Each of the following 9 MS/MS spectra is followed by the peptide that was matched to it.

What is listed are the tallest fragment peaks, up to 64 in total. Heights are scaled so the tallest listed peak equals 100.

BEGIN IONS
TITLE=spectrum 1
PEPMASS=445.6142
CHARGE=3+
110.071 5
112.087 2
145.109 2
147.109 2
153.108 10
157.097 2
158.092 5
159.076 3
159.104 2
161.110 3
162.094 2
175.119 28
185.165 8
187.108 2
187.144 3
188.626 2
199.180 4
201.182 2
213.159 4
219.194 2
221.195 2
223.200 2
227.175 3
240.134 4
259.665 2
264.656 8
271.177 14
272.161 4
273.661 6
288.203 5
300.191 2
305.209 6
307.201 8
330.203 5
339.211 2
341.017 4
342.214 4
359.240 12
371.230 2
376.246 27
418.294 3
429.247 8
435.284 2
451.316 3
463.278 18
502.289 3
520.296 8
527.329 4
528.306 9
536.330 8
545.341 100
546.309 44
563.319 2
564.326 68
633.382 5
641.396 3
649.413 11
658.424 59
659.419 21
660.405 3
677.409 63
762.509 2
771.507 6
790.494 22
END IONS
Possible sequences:
* [iTRAQ8plex]-ASTLLVSALR, high, 99%
Elemental formula: C52[13C]7H107N16[15N]O17
Calculated mass: 1333.8236 Da
Measured neutral mass: 1333.821 Da
Peaks accounted for:
175.119 → y1
288.203 → y2
359.240 → y3
545.341 → y5
658.424 → y6
771.507 → y7
376.246 → b1
463.278 → b2
564.326 → b3
677.409 → b4
790.494 → b5
158.092 → y1-NH3
271.177 → y2-NH3
342.214 → y3-NH3
429.247 → y4-NH3
527.329 → y5-H2O
528.306 → y5-NH3
264.656 → y5-NH3²⁺
641.396 → y6-NH3
546.309 → b3-H2O
435.284 → a2
536.330 → a3
649.413 → a4
159.076 → int SA
185.165 → int LV-CO
187.108 → int VS
199.180 → int LL-CO
213.159 → int LV
227.175 → int LL
272.161 → int SAL
300.191 → int LVS
371.230 → int LVSA
112.087 → imm(R-NH3)

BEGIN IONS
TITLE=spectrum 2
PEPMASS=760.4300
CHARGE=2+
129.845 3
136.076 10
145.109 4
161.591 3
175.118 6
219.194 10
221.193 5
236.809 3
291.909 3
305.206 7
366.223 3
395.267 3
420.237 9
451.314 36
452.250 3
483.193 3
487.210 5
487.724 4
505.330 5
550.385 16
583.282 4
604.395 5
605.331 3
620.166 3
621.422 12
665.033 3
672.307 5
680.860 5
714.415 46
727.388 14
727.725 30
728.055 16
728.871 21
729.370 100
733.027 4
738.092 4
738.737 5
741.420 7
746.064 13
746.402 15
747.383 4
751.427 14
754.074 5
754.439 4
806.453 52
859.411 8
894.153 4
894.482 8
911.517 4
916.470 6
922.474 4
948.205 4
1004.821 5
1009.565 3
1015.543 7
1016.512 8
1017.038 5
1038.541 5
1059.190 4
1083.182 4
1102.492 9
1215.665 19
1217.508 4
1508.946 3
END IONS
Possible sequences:
* [iTRAQ8plex]-SLVSDPESIIR, fairly high, 90%
Elemental formula: C59[13C]7H114N17[15N]O22
Calculated mass: 1518.8560 Da
Measured neutral mass: 1518.845 Da
Peaks accounted for:
175.118 → y1
714.415 → y6
916.470 → y8
1015.543 → y9
505.330 → b2
604.395 → b3
806.453 → b5
751.427 → precursor-H2O²⁺

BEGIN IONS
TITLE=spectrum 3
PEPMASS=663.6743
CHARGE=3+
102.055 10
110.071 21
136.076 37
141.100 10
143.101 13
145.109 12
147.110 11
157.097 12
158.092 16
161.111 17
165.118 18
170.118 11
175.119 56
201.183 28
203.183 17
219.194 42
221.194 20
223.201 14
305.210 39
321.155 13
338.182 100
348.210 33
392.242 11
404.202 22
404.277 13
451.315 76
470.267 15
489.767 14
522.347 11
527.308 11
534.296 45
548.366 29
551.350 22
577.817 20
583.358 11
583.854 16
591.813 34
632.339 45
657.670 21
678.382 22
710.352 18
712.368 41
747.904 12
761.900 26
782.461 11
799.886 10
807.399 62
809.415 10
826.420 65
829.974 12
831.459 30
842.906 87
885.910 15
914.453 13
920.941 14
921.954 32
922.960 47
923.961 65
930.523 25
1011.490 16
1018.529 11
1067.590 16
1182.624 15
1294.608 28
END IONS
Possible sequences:
* [iTRAQ8plex]-SFRPGEGFPSGVEYR, high, 99%
Elemental formula: C83[13C]7H133N24[15N]O26
Calculated mass: 1988.0059 Da
Measured neutral mass: 1988.001 Da
Peaks accounted for:
175.119 → y1
338.182 → y2
710.352 → y6
807.399 → y7
404.202 → y7²⁺
1011.490 → y9
1294.608 → y12
392.242 → b1
348.210 → b3²⁺
489.767 → b6²⁺
1182.624 → b8
591.813 → b8²⁺
712.368 → b11²⁺
761.900 → b12²⁺
826.420 → b13²⁺
158.092 → y1-NH3
321.155 → y2-NH3
678.382 → b3-NH3
1018.529 → b7-NH3
657.670 → precursor-H2O³⁺
102.055 → imm(E)
136.076 → imm(Y)
305.210 → whole tag

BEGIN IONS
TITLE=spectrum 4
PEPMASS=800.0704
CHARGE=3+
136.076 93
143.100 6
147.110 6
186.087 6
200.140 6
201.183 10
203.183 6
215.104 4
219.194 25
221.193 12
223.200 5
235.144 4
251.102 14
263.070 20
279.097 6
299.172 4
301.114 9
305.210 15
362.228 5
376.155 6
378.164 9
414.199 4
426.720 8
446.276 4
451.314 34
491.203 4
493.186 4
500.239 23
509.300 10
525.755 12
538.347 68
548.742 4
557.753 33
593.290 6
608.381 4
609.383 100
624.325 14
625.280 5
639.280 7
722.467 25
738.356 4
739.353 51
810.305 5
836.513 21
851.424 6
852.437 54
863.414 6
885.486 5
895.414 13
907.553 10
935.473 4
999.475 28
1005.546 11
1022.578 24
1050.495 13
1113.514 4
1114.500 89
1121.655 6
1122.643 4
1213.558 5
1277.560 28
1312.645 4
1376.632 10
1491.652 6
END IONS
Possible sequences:
* [iTRAQ8plex]-GFDDLM[Oxidation]DYVDANLASK[iTRAQ8plex], high, 99%
Elemental formula: C91[13C]14H164N24[15N]2O35S
Calculated mass: 2397.1984 Da
Measured neutral mass: 2397.189 Da
Peaks accounted for:
451.314 → y1
538.347 → y2
609.383 → y3
722.467 → y4
836.513 → y5
907.553 → y6
1022.578 → y7
1121.655 → y8
362.228 → b1
509.300 → b2
624.325 → b3
739.353 → b4
852.437 → b5
999.475 → b6
1114.500 → b7
1277.560 → b8
1376.632 → b9
1491.652 → b10
1005.546 → y7-NH3
935.473 → b6-CH4SO
1050.495 → b7-CH4SO
1213.558 → b8-CH4SO
186.087 → int AN
251.102 → int DY-CO
263.070 → int M[Oxidation]D
279.097 → int DY
299.172 → int ANL
301.114 → int DAN
376.155 → int DLM[Oxidation]
378.164 → int DYV
414.199 → int DANL
136.076 → imm(Y)
305.210 → whole tag

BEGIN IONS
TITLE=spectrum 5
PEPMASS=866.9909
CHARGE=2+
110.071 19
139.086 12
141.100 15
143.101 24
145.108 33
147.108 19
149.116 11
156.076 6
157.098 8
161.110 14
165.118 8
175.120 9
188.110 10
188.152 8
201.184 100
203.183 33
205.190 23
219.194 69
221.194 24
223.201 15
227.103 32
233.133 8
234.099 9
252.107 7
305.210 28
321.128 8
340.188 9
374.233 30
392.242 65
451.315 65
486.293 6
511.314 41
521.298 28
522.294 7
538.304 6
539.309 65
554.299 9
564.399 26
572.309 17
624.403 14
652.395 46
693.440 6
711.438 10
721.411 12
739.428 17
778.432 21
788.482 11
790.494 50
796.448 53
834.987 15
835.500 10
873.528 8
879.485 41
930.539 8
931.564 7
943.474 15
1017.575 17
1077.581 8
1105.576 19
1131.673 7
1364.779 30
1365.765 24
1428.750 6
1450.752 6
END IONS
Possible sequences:
* [iTRAQ8plex]-SFLSGM[Oxidation]PELK[iTRAQ8plex], high, 99%
Elemental formula: C64[13C]14H129N17[15N]2O22S
Calculated mass: 1731.9691 Da
Measured neutral mass: 1731.967 Da
Peaks accounted for:
451.315 → y1
564.399 → y2
693.440 → y3
790.494 → y4
392.242 → b1
539.309 → b2
652.395 → b3
739.428 → b4
796.448 → b5
943.474 → b6
873.528 → y5-CH4SO
1017.575 → y7-CH4SO
521.298 → b2-H2O
721.411 → b4-H2O
778.432 → b5-H2O
879.485 → b6-CH4SO
1105.576 → b8-CH4SO
511.314 → a2
624.403 → a3
834.987 → precursor-CH4SO²⁺
305.210 → whole tag

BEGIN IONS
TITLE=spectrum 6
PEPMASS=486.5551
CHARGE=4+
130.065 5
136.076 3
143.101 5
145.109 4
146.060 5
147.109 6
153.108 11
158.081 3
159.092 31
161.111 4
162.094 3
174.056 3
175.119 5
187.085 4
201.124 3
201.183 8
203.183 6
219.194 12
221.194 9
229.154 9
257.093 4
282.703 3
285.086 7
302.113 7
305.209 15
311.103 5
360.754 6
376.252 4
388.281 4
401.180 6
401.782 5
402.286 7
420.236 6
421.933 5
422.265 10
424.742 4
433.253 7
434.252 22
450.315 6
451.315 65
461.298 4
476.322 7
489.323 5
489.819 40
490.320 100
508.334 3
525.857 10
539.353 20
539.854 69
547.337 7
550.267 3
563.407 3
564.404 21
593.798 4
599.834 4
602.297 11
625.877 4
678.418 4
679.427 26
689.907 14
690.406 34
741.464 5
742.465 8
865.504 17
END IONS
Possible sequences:
* [iTRAQ8plex]-EIK[iTRAQ8plex]VWDLK[iTRAQ8plex], high, 99%
Elemental formula: C70[13C]21H151N20[15N]3O22
Calculated mass: 1942.2020 Da
Measured neutral mass: 1942.191 Da
Peaks accounted for:
451.315 → y1
564.404 → y2
282.703 → y2²⁺
679.427 → y3
865.504 → y4
433.253 → y4²⁺
434.252 → b1
547.337 → b2
490.320 → b3²⁺
539.854 → b4²⁺
690.406 → b6²⁺
424.742 → y4-NH3²⁺
302.113 → int WD
401.180 → int VWD
159.092 → imm(W)
305.209 → whole tag

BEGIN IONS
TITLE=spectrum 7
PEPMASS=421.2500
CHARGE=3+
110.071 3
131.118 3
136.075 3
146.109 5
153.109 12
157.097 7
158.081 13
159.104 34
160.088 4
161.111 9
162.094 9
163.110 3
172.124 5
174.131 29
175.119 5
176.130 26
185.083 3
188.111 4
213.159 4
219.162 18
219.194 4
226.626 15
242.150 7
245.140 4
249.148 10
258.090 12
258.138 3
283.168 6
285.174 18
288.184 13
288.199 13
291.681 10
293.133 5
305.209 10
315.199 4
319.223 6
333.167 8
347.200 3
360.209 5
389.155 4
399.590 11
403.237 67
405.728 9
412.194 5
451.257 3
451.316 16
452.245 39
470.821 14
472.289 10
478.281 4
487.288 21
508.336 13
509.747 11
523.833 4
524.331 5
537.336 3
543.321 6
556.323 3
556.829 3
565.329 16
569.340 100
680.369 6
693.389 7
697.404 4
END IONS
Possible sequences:
* [iTRAQ8plex]-M[Oxidation]LQPPVTR, fairly high, 90%
Elemental formula: C48[13C]7H96N15[15N]O15S
Calculated mass: 1260.7167 Da
Measured neutral mass: 1260.728 Da
Peaks accounted for:
175.119 → y1
472.289 → y4
569.340 → y5
285.174 → y5²⁺
697.404 → y6
452.245 → b1
565.329 → b2
693.389 → b3
680.369 → y6-NH3
537.336 → a2

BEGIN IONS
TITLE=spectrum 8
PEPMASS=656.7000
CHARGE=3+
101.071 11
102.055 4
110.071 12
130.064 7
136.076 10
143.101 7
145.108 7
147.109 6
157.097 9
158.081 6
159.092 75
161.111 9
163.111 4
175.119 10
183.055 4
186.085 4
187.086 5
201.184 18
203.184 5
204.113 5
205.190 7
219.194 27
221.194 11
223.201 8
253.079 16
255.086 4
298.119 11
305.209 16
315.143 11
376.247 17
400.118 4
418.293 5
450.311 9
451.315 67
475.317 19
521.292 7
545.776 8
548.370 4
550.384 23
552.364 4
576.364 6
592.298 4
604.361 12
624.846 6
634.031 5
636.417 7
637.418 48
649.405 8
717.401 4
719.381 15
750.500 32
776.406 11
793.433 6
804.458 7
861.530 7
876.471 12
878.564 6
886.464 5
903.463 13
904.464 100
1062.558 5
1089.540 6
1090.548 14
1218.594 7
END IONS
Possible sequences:
* [iTRAQ8plex]-AVEDGQWQLSVK[iTRAQ8plex], high, 99%
Elemental formula: C74[13C]14H142N22[15N]2O26
Calculated mass: 1967.0937 Da
Measured neutral mass: 1967.078 Da
Peaks accounted for:
451.315 → y1
550.384 → y2
637.418 → y3
750.500 → y4
878.564 → y5
376.247 → b1
475.317 → b2
604.361 → b3
719.381 → b4
776.406 → b5
904.464 → b6
1090.548 → b7
1218.594 → b8
861.530 → y5-NH3
886.464 → b6-H2O
576.364 → a3
876.471 → a6
186.085 → int GQ
315.143 → int QW
101.071 → imm(Q)
102.055 → imm(E)
159.092 → imm(W)
305.209 → whole tag

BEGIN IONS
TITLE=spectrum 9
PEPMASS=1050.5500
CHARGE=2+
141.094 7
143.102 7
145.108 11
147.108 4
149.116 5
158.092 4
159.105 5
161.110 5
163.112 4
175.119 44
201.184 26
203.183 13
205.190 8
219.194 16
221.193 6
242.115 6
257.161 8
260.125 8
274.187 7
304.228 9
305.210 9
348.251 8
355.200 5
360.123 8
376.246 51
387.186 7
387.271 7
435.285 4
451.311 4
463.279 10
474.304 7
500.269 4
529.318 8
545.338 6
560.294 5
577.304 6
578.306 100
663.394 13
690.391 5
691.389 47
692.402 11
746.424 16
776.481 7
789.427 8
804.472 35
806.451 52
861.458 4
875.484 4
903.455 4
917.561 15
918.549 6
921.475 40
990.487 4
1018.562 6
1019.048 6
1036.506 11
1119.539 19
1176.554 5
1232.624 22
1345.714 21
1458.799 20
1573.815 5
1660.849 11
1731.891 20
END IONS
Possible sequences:
* [iTRAQ8plex]-ASDIIIM[Oxidation]DDNFASIVR, high, 99%
Elemental formula: C84[13C]7H150N23[15N]O30S
Calculated mass: 2099.0876 Da
Measured neutral mass: 2099.085 Da
Peaks accounted for:
175.119 → y1
274.187 → y2
387.271 → y3
474.304 → y4
545.338 → y5
692.402 → y6
806.451 → y7
921.475 → y8
1036.506 → y9
376.246 → b1
463.279 → b2
578.306 → b3
691.389 → b4
804.472 → b5
917.561 → b6
158.092 → y1-NH3
257.161 → y2-NH3
789.427 → y7-NH3
903.455 → y8-H2O
1119.539 → y10-CH4SO
1232.624 → y11-CH4SO
1345.714 → y12-CH4SO
1573.815 → y14-CH4SO
1660.849 → y15-CH4SO
560.294 → b3-H2O
348.251 → a1
435.285 → a2
663.394 → a4
776.481 → a5
305.210 → whole tag

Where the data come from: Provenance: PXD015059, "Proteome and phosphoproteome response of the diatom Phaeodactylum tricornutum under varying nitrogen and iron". organism=Phaeodactylum tricornutum. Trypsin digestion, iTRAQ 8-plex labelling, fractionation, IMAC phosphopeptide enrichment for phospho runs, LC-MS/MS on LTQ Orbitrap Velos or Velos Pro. Digestion of the proteins employed trypsin. The instrument was LTQ Orbitrap Velos.